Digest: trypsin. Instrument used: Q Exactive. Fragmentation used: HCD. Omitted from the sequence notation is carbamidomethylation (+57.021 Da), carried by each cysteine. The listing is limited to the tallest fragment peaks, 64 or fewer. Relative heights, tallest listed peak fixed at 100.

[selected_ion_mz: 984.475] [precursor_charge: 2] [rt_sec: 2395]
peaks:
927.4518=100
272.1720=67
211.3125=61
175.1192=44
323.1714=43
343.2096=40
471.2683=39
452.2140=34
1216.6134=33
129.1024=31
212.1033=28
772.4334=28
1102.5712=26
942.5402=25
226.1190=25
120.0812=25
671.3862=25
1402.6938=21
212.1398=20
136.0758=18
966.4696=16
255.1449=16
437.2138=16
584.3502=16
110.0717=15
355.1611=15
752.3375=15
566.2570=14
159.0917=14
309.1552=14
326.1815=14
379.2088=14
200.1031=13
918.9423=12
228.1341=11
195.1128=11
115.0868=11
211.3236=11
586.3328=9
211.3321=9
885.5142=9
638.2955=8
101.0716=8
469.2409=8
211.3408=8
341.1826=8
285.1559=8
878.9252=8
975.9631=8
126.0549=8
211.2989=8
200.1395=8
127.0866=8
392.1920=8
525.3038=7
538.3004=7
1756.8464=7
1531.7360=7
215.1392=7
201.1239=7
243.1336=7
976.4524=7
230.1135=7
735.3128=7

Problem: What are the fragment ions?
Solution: 175.1192 -> y1 +R, 272.1720 -> y2 +P, 343.2096 -> y3 +A, 471.2683 -> y4 +Q, 584.3502 -> y5 +I, 671.3862 -> y6 +S, 772.4334 -> y7 +T, 885.5142 -> y8 +L, 942.5402 -> y9 +G, 1102.5712 -> y10 +C, 1216.6134 -> y11 +N, 1402.6938 -> y12 +W, 1531.7360 -> y13 +E, 1756.8464 -> y15 +PQ, 878.9252 -> y15²⁺, 927.4518 -> y16²⁺ +P, 212.1033 -> b3 +GGP, 309.1552 -> b4 +P, 437.2138 -> b5 +Q, 566.2570 -> b6 +E, 752.3375 -> b7 +W, 255.1449 -> y2-NH3, 326.1815 -> y3-NH3, 918.9423 -> y16-NH3²⁺, 735.3128 -> b7-NH3, 975.9631 -> p-NH3²⁺, 195.1128 -> internal-PP, 200.1031 -> internal-QA, 201.1239 -> internal-SI, 215.1392 -> internal-LT, 226.1190 -> internal-PQ, 323.1714 -> internal-PPQ, 355.1611 -> internal-PQE, 452.2140 -> internal-PPQE, 638.2955 -> internal-PPQEW, 101.0716 -> imm(Q), 159.0917 -> imm(W)

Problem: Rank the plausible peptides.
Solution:
  GGPPQEWNCGLTSIQAPR (almost certain)

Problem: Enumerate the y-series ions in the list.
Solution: y1, y2, y3, y4, y5, y6, y7, y8, y9, y10, y11, y12, y13, y15 and y16.

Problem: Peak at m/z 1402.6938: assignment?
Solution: The peak at m/z 1402.6938 is y12: the last 12 residues (WNCGLTSIQAPR), charge 1+.